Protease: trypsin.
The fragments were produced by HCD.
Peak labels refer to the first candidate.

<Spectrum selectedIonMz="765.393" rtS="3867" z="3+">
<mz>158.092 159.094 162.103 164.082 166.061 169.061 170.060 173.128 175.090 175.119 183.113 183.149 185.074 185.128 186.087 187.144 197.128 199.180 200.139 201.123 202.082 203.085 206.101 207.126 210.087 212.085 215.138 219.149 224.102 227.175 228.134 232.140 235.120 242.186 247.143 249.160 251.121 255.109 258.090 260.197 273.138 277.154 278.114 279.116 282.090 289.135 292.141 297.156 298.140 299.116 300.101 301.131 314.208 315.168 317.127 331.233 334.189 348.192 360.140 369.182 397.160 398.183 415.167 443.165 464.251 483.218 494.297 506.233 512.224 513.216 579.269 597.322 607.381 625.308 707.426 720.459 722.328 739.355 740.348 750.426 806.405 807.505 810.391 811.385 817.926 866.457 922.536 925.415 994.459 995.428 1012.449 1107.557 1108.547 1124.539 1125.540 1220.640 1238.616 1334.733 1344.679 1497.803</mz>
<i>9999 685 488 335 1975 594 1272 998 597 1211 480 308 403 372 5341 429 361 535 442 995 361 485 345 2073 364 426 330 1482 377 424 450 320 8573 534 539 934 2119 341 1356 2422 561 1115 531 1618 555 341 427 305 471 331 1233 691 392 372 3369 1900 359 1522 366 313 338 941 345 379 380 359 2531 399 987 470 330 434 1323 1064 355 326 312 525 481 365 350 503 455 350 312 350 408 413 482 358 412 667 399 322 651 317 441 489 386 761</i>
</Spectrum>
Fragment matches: [(158.092, "a2"), (159.094, "a2 isotope"), (169.061, "b2-NH3"), (186.087, "b2"), (242.186, "y2-H2O"), (260.197, "y2"), (289.135, "a3"), (299.116, "b3-H2O"), (300.101, "b3-NH3"), (314.208, "y3-NH3"), (317.127, "b3"), (331.233, "y3"), (334.189, "int VPH"), (348.192, "int IYA"), (398.183, "int PHY"), (494.297, "y4"), (512.224, "int PHYN"), (607.381, "y5"), (625.308, "int PHYNL"), (720.459, "y6"), (739.355, "int PHYNLN"), (807.505, "y7"), (817.926, "y14^2"), (866.457, "y15^2"), (1334.733, "y12"), (1497.803, "y13")]
Peptide: NAMFVPHYNLNAN[Deamidated]SIIYALK - toss-up; NAMFVPHYN[Deamidated]LNANSIIYALK - long shot; NAMFVPHYN[Deamidated]LNANSILYALK - long shot; NAMFVPHYNLN[Deamidated]ANSIIYALK - long shot
Measured neutral mass: 2293.157 Da